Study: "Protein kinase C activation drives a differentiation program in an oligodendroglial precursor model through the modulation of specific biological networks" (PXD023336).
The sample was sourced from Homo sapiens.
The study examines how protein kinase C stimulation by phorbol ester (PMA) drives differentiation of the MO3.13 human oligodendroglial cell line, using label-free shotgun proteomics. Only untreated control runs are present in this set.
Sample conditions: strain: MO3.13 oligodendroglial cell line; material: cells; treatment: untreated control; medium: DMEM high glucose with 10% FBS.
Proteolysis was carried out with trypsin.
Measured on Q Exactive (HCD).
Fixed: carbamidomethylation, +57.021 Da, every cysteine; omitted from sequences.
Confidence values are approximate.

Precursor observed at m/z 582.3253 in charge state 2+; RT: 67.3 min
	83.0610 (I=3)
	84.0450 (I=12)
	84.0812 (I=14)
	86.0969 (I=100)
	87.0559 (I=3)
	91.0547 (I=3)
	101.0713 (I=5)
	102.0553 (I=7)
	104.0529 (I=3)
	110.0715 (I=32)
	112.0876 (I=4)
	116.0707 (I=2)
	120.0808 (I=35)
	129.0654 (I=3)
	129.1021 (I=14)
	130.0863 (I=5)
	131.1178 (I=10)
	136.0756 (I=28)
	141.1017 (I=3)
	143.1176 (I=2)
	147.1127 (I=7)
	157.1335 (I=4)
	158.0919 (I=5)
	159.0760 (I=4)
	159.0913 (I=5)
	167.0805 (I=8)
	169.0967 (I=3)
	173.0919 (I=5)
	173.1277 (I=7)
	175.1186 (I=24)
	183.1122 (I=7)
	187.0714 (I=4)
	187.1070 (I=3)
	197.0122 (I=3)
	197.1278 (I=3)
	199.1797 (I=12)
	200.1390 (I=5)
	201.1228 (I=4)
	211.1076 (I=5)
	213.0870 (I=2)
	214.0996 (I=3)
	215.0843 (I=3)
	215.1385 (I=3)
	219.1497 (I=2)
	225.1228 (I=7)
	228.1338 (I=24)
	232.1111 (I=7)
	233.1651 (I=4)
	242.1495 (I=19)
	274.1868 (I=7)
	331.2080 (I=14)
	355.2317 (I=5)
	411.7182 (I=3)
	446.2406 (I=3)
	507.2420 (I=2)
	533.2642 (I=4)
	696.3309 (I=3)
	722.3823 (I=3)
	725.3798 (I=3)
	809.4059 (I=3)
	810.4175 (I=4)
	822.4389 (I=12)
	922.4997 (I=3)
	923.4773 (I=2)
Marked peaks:
  84.0450 imm Q-NH3
  86.0969 imm L/I
  101.0713 imm Q
  112.0876 imm R-NH3
  136.0756 imm Y
  158.0919 y1-NH3
  175.1186 y1
  225.1228 b2-NH3
  242.1495 b2
  274.1868 y2
  331.2080 y3
  355.2317 b3
  446.2406 y4
  533.2642 y5
  696.3309 y6
  809.4059 y7
  922.4997 y8
Interpretation: LQLLYSN[+0.9840]GVR
Estimated confidence: firm, 99%
PTMs: deamidation on N7
Intensity explained: 45%
Backbone bonds with an ion: 8 of 9
Neutral mass: 1162.636 Da
Residues the ladder does not order: L1-Q2